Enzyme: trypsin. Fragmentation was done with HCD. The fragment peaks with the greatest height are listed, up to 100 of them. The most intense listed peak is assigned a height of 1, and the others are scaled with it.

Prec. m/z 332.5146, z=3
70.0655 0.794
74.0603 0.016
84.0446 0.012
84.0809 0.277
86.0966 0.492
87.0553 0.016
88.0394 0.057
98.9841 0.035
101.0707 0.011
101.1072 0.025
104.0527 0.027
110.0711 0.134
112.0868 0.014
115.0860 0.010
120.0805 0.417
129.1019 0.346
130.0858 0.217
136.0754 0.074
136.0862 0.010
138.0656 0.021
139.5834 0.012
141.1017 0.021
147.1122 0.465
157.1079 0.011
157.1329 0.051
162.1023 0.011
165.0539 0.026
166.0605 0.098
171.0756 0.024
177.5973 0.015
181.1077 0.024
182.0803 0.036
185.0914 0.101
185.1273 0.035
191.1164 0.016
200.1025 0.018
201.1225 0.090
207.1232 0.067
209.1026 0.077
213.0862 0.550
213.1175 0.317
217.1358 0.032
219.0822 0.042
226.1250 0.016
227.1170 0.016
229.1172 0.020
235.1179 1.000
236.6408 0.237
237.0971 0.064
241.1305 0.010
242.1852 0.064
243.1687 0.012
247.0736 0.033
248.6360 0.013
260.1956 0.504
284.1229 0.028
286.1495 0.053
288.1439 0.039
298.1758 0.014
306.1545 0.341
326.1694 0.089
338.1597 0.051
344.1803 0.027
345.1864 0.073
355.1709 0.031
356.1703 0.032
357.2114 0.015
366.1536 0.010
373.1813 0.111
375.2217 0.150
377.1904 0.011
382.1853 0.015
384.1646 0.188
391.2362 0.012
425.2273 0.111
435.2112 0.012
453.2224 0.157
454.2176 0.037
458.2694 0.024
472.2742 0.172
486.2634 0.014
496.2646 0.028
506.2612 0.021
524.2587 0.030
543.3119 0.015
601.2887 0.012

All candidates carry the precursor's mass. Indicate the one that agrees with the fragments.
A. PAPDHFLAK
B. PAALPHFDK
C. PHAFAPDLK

Answer: C (PHAFAPDLK).

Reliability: 99%
Peak identities: 70.0655 [imm P], 74.0603 [y1²⁺], 84.0809 [imm K-NH3], 86.0966 [imm L/I], 88.0394 [imm D], 101.1072 [imm K], 110.0711 [imm H], 120.0805 [imm F], 129.1019 [y1-H2O], 130.0858 [y1-NH3], 147.1122 [y1], 181.1077 [int. HA-CO], 185.0914 [int. PD-CO], 201.1225 [int. DL-CO], 207.1232 [a2], 209.1026 [int. HA], 213.0862 [int. PD], 227.1170 [b4²⁺], 229.1172 [int. DL], 235.1179 [b2], 236.6408 [y4²⁺], 242.1852 [y2-H2O], 243.1687 [y2-NH3], 260.1956 [y2], 284.1229 [int. APD], 288.1439 [b3-H2O], 306.1545 [b3], 326.1694 [int. PDL], 356.1703 [int. HAF], 357.2114 [y3-H2O], 375.2217 [y3], 425.2273 [a4], 435.2112 [b4-H2O], 453.2224 [b4], 472.2742 [y4], 496.2646 [a5], 524.2587 [b5], 543.3119 [y5]